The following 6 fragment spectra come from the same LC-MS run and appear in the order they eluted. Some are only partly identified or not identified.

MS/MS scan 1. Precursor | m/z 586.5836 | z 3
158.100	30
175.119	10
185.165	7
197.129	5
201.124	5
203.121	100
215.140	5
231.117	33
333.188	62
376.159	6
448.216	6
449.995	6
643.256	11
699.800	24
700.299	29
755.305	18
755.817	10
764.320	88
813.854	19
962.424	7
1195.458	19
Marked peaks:
- a2, 203.121
- y15 2+, 764.320
- y3, 333.188
- b2, 231.117
- y14 2+ isotope, 700.299
- y14 2+, 699.800
- y16 2+, 813.854
- y13 2+, 643.256
- y1, 175.119
- y4, 448.216
Candidate sequences:
  MVELNQDGGEGSADTGR, carrying a sodium ion in place of a proton (+21.982 Da) at an undetermined site	0.40

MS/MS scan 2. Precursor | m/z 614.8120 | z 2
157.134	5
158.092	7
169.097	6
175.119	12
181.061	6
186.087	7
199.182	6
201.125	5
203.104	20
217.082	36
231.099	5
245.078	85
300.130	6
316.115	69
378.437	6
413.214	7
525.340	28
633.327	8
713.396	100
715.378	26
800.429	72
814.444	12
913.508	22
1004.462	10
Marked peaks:
- y7, 713.396
- b2, 245.078
- y8, 800.429
- b3, 316.115
- a2, 217.082
- y9, 913.508
- y1, 175.119
- y1-NH3, 158.092
- int(PA), 169.097
- int(LS), 201.125
Candidate sequences:
  DEALSPAVEAAR	0.90

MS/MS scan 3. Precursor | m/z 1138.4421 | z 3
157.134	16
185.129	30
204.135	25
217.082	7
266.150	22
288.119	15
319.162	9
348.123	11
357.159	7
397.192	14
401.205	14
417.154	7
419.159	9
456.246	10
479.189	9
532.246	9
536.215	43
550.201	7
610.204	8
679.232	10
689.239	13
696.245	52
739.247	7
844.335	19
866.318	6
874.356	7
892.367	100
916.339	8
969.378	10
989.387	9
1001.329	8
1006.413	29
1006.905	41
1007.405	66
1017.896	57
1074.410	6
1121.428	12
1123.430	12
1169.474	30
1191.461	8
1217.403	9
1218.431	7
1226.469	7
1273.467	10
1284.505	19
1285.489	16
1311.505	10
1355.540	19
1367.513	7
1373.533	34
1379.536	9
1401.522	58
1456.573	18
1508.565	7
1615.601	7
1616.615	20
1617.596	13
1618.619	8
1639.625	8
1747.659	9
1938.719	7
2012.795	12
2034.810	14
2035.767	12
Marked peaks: no ion series assigned
Candidate sequences: unknown

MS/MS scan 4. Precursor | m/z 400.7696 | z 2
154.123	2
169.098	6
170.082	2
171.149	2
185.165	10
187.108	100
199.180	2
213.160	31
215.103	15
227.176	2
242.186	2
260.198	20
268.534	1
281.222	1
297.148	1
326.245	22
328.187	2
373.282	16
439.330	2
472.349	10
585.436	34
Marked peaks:
- a2, 187.108
- y5, 585.436
- int(VL), 213.160
- int(LVL), 326.245
- y2, 260.198
- y3, 373.282
- b2, 215.103
- int(VL-CO), 185.165
- y4, 472.349
- int(LL-CO), 199.180
- y2-H2O, 242.186
- int(LL), 227.176
- b3, 328.187
- int(LVLL), 439.330
Candidate sequences:
  DVLVLLK as its M+1 isotope	0.95

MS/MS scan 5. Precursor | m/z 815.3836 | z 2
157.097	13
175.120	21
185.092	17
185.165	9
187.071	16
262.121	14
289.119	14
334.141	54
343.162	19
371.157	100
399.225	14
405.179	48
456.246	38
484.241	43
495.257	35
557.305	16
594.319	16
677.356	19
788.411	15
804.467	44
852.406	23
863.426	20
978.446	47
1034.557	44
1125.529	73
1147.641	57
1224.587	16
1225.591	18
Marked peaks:
- y11, 1125.529
- b3, 334.141
- b4, 405.179
- y10, 978.446
- y1, 175.120
- y9, 863.426
- y7, 677.356
- y12 isotope, 1225.591
- y12, 1224.587
- b2, 187.071
Candidate sequences:
  DAFAVFDADGSGTISR as its M+1 isotope	0.99

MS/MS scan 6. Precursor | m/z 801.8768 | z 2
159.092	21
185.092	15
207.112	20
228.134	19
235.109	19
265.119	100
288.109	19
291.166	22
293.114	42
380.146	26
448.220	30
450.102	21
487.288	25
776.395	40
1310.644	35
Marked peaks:
- a2, 265.119
- b2, 293.114
- y6, 776.395
- y3, 448.220
- b3, 380.146
- Imm-W, 159.092
- int(SF-CO), 207.112
- int(QV), 228.134
- int(SF), 235.109
Candidate sequences:
  YESFGEITQVWDK as its M+1 isotope	0.85

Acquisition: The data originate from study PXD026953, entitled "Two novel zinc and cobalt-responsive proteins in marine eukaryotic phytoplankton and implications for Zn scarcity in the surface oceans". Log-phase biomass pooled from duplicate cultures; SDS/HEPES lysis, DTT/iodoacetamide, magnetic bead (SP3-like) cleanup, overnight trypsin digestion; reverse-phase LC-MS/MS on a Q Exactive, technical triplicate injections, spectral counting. The sample: organism: Thalassiosira pseudonana; strain: CCMP1335; material: whole cells; treatment: cobalt added (no zinc); time: log phase; medium: EDTA-buffered trace metal seawater medium. Protease for the digest: trypsin. Measurements were performed with Q Exactive as the instrument.